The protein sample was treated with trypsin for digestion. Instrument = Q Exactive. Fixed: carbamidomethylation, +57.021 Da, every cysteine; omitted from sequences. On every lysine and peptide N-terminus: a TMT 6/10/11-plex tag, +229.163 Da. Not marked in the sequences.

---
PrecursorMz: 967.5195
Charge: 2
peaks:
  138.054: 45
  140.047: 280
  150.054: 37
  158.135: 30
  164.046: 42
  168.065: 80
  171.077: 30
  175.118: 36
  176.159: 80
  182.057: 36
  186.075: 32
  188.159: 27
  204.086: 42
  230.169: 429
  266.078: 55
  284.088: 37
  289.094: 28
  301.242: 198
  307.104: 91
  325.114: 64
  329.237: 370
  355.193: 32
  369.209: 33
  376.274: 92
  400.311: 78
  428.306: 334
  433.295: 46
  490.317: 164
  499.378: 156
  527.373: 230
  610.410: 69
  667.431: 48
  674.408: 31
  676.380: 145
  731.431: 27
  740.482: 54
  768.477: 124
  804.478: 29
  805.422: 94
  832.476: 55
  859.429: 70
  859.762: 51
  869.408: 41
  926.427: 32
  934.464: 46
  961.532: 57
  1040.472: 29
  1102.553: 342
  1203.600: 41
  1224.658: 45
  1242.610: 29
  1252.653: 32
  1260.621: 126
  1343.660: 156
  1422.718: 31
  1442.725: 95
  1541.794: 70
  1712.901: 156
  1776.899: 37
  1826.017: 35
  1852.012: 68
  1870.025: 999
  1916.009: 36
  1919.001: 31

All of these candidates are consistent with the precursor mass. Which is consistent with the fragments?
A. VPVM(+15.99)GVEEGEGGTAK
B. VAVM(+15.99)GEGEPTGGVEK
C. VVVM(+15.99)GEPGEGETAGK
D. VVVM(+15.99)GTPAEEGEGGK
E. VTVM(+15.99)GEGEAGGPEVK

D

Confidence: 0.99
Fragment matches: 230.169 = intact tag | 301.242 = a1 | 329.237 = b1 | 376.274 = y1 | 400.311 = a2 | 428.306 = b2 | 433.295 = y2 | 490.317 = y3 | 499.378 = a3 | 527.373 = b3 | 610.410 = b4-64 | 667.431 = b5-64 | 674.408 = b4 | 676.380 = y5 | 731.431 = b5 | 768.477 = b6-64 | 804.478 = a6 | 805.422 = y6 | 832.476 = b6 | 934.464 = y7 | 1102.553 = y9 | 1203.600 = y10 | 1242.610 = y11-18 | 1260.621 = y11 | 1343.660 = y12-64 | 1442.725 = y13-64 | 1541.794 = y14-64